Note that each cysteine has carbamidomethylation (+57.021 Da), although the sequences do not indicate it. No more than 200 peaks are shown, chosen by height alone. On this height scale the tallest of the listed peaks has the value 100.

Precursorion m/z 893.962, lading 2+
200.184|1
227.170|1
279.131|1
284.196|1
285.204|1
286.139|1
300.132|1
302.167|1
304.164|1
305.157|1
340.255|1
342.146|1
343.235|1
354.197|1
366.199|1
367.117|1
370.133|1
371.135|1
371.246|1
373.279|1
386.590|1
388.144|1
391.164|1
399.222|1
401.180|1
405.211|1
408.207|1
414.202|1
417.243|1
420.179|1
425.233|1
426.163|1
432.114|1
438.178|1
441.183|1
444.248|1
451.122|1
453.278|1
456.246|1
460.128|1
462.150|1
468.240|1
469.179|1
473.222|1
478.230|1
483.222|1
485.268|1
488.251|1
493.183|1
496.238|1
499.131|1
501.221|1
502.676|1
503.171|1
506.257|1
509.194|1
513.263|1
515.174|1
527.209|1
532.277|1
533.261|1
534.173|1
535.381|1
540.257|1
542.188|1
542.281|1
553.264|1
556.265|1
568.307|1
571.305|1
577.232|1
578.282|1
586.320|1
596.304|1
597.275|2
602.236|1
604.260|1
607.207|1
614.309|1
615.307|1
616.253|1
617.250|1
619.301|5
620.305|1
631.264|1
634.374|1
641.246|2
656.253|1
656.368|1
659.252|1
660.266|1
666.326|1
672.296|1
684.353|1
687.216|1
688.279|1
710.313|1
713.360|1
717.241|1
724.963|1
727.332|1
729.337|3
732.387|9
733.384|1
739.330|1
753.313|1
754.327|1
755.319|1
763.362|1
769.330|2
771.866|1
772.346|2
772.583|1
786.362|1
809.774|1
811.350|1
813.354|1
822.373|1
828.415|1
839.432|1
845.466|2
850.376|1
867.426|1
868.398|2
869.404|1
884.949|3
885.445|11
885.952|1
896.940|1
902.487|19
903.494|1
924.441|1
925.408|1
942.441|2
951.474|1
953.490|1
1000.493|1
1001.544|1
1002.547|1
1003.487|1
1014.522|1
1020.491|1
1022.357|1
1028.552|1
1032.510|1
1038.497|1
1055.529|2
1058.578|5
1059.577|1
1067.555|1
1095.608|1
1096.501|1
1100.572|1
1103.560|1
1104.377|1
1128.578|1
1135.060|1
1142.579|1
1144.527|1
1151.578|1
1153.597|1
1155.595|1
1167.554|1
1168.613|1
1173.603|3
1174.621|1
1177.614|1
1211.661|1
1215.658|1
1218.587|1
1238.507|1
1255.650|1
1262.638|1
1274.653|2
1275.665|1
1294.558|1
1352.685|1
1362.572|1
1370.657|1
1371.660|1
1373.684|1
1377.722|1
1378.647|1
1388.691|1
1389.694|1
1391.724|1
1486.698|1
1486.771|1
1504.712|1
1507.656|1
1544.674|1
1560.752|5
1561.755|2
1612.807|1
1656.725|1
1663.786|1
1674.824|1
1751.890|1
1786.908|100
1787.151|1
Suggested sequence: LLGDNTDGVGLLSDLER
Assignment confidence: 99%
PTMs: none
Formula: C75H127N21O29
Bond coverage: 14 of 16
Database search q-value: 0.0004
Measured neutral mass: 1785.909 Da
Order not fixed by the main ion series: L15-E16
What each peak is:
b3 284.196
int(LGD) 286.139
int(GDNT) 388.144
b4 399.222
y3 417.243
a5 485.268
b5-NH3 496.238
b5 513.263
a6 586.320
b6-H2O 596.304
b6 614.309
b6 13C 615.307
y5 619.301
y5 13C 620.305
b7 729.337
y6 732.387
y6 13C 733.384
b8-NH3 769.330
y15-H2O^2 771.866
b8 786.362
y16-H2O^2 828.415
y7 845.466
b9-NH3 868.398
b9-NH3 13C 869.404
precursor-H2O^2 884.949
precursor-NH3^2 885.445
precursor-NH3^2 13C 885.952
y8 902.487
y8 13C 903.494
b10-H2O 924.441
b10 942.441
b11-NH3 1038.497
b11 1055.529
y10 1058.578
y10 13C 1059.577
b12-NH3 1151.578
y11-H2O 1155.595
b12 1168.613
y11 1173.603
b13 1255.650
y12 1274.653
y12 13C 1275.665
b14 1370.657
b14 13C 1371.660
y13 1388.691
y13 13C 1389.694
y14-NH3 1486.698
y15 1560.752
y15 13C 1561.755
b16 1612.807
precursor 1786.908

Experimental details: Digested with trypsin. Instrument used: timsTOF Pro.